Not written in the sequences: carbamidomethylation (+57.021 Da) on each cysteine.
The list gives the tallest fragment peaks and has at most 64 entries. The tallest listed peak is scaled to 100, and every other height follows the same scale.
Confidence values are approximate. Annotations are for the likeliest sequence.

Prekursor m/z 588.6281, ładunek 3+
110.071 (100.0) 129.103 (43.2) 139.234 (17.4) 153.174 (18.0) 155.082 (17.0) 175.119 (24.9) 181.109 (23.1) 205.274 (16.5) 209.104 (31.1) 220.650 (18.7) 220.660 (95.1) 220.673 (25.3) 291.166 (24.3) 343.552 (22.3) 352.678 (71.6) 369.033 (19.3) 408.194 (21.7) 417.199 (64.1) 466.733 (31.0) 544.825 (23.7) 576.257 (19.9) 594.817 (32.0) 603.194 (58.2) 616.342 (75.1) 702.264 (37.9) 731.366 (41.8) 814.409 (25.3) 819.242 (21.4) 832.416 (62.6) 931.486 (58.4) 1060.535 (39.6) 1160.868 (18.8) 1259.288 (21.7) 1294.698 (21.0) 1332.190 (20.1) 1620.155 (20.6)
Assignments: 175.12 is y1 +R; 616.34 is y6; 731.37 is y7 +D; 832.42 is y8 +T; 931.49 is y9 +V; 1060.54 is y10 +E; 594.82 is y11++ +K; 209.10 is b2 +HA; 576.26 is b5 +ETH; 352.68 is b6++ +K; 417.20 is b7++ +E; 466.73 is b8++ +V; 814.41 is y8-H2O; 408.19 is b7-H2O++; 181.11 is a2; 110.07 is imm. H
Leading candidate: HAETHKEVTDGAEALR 99%
Molecular formula: C73H118N24O27 | Calculated monoisotopic mass: 1762.8598 Da | Mass error: +1.5 ppm | Intensity explained: 56% | Bond coverage: 8 of 15 | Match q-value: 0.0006 | Observed mass: 1762.862 Da

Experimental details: Enzyme: trypsin. MS2 spectra: HCD, acquired on Q Exactive.